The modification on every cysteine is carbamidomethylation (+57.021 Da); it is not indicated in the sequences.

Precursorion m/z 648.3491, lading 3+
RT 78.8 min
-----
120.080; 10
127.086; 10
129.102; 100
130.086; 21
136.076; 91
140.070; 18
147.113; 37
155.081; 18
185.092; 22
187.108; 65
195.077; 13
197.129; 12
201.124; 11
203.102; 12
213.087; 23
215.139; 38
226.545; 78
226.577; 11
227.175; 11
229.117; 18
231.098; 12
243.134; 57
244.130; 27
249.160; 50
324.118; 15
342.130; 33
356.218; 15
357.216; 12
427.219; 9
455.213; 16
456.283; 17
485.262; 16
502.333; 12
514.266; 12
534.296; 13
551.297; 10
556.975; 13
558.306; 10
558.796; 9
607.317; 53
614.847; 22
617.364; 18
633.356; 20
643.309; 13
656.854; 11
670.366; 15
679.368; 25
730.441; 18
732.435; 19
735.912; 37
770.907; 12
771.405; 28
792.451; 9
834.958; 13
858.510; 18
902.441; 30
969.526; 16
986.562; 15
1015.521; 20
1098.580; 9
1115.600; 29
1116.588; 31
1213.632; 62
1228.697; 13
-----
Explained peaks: 147.113 -> y1, 502.333 -> y4, 617.364 -> y5, 730.441 -> y6, 858.510 -> y7, 986.562 -> y8, 1115.600 -> y9, 558.306 -> y9 2+, 1228.697 -> y10, 614.847 -> y10 2+, 679.368 -> y11 2+, 735.912 -> y12 2+, 792.451 -> y13 2+, 231.098 -> b2, 129.102 -> y1-H2O, 130.086 -> y1-NH3, 357.216 -> y6-NH3 2+, 969.526 -> y8-NH3, 1098.580 -> y9-NH3, 670.366 -> y11-H2O 2+, 213.087 -> b2-H2O, 342.130 -> b3-H2O, 455.213 -> b4-H2O, 203.102 -> a2, 356.218 -> ELL internal, 485.262 -> ELLE internal
Peptide matches:
1. ETELLEIEQQLDQKVK (confidence 0.99)
PTMs: none
Monoisotopic mass: 1942.0259 Da
Matched intensity: 37%
Protein's organism: Fervidobacterium pennivorans
Measured neutral mass: 1942.025 Da
Order not shown by the fragments: E1-T2, Q13-V15
Probable second peptide in the scan: YLKEVVPTLMKEFGYK/3 at m/z 649.02, with 514.266 -> y4, 633.356 -> b5, 643.309 -> y5, 771.405 -> y6, 902.441 -> y7, 1015.521 -> y8, 1213.632 -> y10

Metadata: The sample was prepared from Fervidobacterium pennivorans DSM 9078. Proteins were cut into peptides with trypsin. The spectra were recorded on Orbitrap Exploris 480.